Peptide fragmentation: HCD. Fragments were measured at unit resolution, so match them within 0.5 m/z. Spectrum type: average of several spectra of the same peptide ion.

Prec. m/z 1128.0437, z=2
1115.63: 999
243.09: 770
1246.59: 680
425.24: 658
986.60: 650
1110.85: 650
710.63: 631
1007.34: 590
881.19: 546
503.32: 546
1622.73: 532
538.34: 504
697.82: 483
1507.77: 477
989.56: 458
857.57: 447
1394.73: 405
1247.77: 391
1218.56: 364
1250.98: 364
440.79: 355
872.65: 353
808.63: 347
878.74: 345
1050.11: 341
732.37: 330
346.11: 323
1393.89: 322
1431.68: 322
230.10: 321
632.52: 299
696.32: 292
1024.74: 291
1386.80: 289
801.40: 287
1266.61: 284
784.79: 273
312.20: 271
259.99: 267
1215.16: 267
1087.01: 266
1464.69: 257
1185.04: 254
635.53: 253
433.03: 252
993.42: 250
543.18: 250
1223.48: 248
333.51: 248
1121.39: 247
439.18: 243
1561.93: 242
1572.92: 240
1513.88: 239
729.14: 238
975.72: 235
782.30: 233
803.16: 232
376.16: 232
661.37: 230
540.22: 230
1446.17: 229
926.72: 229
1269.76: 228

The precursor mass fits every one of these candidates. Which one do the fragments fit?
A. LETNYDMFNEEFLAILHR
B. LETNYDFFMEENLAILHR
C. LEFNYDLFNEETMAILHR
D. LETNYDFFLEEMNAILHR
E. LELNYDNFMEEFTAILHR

Candidate E, LELNYDNFMEEFTAILHR.

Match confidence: 99%
Explained peaks: 1115.63 y9, 243.09 b2, 1246.59 y10, 425.24 y3, 986.60 y8, 710.63 y6, 1007.34 y16(2+), 1622.73 y13, 538.34 y4, 697.82 y11(2+), 1507.77 y12, 857.57 y7, 1247.77 y10 iso1, 1393.89 y11, 312.20 y2